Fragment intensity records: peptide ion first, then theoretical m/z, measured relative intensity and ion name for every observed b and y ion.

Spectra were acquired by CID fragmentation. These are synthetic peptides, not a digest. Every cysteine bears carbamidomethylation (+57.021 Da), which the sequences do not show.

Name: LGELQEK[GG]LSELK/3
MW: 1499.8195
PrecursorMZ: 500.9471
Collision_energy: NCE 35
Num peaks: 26
147.113 2 y1
171.113 7 b2
260.197 25 y2
295.181 1 y5++
300.155 13 b3
389.239 6 y3
413.239 10 b4
416.250 15 y6++
456.743 15 b7++
476.271 44 y4
480.772 16 y7++
513.285 2 b8++
541.298 11 b5
544.801 7 y8++
556.801 2 b9++
589.356 36 y5
601.343 18 y9++
621.322 8 b10++
665.864 25 y10++
670.341 9 b6
677.864 3 b11++
694.375 100 y11++
831.493 4 y6
912.479 4 b7
960.536 3 y7
1241.637 1 b10

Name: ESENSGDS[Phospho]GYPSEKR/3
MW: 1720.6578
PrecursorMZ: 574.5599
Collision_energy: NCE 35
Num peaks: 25
175.119 3 y1
216.632 1 y3++
217.082 3 b2
303.214 9 y2
308.674 2 y5++
346.124 2 b3
390.206 3 y6++
432.257 4 y3
460.167 6 b4
502.216 50 y8++
519.289 5 y4
547.199 20 b5
559.729 37 y9++
588.240 100 y10++
604.221 1 b6
616.341 2 y5
631.756 67 y11++
688.778 74 y12++
719.248 3 b7
753.299 14 y13++
774.280 4 b14++
779.405 1 y6
796.815 5 y14++
886.246 2 b8
1003.424 1 y8

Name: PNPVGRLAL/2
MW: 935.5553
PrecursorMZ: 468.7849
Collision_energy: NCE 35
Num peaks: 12
212.103 45 b2
309.156 1 b3
363.237 17 y7++
367.719 1 b7++
403.238 23 b8++
408.224 2 b4
420.259 6 y8++
529.346 8 y5
628.414 3 y6
725.467 100 y7
805.468 2 b8
839.510 2 y8

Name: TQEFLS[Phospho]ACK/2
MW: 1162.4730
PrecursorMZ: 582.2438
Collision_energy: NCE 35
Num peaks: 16
230.114 80 b2
273.093 5 y4++
307.143 16 y2
329.635 10 y5++
359.156 41 b3
378.181 13 y3
467.691 5 y7++
506.225 39 b4
531.720 8 y8++
545.179 74 y4
619.309 24 b5
658.263 24 y5
805.331 59 y6
857.344 2 b7
934.374 100 y7
1017.375 5 b8

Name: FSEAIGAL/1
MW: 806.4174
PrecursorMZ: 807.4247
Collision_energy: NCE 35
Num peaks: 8
364.150 1 b3
373.245 8 y4
435.187 13 b4
444.282 4 y5
548.271 40 b5
573.324 4 y6
605.293 16 b6
676.330 100 b7

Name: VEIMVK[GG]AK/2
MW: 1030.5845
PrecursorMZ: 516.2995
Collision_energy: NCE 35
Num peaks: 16
218.150 4 y2
229.118 55 b2
342.202 22 b3
345.702 1 y5++
402.244 22 y6++
443.247 6 b7++
460.288 35 y3
466.765 8 y7++
473.243 14 b4
559.356 41 y4
572.311 11 b5
690.397 57 y5
803.481 100 y6
814.449 6 b6
885.486 5 b7
932.523 4 y7

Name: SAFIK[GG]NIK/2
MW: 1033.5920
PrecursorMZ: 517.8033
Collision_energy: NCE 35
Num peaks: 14
159.076 2 b2
260.197 2 y2
306.145 17 b3
365.235 2 y5++
374.240 12 y3
419.229 6 b4
438.769 100 y6++
474.287 3 y7++
616.378 34 y4
661.367 6 b5
729.462 21 y5
775.410 2 b6
876.530 14 y6
888.494 8 b7